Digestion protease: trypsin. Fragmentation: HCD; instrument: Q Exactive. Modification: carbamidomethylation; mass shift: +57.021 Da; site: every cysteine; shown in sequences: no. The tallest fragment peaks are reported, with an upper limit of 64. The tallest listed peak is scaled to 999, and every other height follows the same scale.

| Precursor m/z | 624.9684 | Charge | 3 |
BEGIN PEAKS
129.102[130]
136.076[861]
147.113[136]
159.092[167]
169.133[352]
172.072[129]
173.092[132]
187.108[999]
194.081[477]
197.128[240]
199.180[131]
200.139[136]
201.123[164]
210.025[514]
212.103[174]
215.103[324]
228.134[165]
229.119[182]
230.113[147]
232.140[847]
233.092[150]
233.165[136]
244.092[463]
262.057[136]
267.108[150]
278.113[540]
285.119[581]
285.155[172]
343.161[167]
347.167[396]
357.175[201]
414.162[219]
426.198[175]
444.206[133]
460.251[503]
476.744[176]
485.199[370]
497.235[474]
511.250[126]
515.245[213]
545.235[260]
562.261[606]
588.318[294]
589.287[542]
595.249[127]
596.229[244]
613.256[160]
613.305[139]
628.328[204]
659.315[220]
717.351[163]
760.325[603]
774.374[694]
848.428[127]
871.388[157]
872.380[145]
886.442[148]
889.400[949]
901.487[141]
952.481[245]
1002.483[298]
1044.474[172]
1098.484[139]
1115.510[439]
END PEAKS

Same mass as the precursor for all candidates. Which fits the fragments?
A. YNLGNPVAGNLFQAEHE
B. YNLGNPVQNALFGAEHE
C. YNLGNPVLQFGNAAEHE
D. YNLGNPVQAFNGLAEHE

The answer is A. Match counts for b and y ions: 11 for A, 8 for B, 7 for C and 8 for D.

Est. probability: 99%
Ion assignments:
y(2)	285.12
y(3)	414.16
y(4)	485.20
y(5)	613.26
y(6)	760.33
y(9)	1044.47
y(10)	1115.51
b(2)	278.11
b(5)	562.26
b(6)	659.32
b(9)	886.44
y(2)-H2O	267.11
y(5)-H2O	595.25
y(5)-NH3	596.23
y(10)-NH3	1098.48
b(5)-NH3	545.24
internal-VAG	228.13
internal-NLG	285.16
Imm-Y	136.08